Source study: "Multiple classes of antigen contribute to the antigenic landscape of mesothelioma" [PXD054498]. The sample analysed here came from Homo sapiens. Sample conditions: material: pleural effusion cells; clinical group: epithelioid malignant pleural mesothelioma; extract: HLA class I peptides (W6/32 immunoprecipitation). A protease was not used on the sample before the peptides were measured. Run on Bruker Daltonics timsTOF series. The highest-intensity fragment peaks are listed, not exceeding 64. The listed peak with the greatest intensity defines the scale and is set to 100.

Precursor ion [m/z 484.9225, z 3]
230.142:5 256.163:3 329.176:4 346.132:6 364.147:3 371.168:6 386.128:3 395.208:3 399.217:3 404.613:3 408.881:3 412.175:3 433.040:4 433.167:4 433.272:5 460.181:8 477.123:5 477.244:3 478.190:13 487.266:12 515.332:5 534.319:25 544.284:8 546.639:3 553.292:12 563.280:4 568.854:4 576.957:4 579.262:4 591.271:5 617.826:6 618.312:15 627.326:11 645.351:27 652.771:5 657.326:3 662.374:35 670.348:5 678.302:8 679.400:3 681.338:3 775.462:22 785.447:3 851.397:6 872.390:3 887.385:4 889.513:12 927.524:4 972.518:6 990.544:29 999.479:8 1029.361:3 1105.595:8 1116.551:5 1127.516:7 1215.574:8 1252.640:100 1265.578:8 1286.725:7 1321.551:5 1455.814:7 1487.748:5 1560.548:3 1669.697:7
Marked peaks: 329.176 (TNI internal) | 346.132 (FDT-H2O internal) | 364.147 (FDT internal) | 433.272 (y4) | 478.190 (FDTN internal) | 487.266 (y9-NH3 2+) | 534.319 (y5) | 544.284 (y10-H2O 2+) | 553.292 (y10 2+) | 617.826 (y11-H2O 2+) | 618.312 (y11-NH3 2+) | 645.351 (y6-NH3) | 662.374 (y6) | 678.302 (b6) | 775.462 (y7) | 889.513 (y8) | 972.518 (y9-H2O) | 990.544 (y9) | 1105.595 (y10) | 1252.640 (y11)
Putative IDs:
1. TVFDTNIQTSAKK: 0.99
Modified residues: none
Formula: C63H105N17O22
Mass error: -11.2 ppm
Matched intensity: 63%
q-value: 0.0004
Species: Homo sapiens
Residues the ladder does not order: T1-V2, S10-K13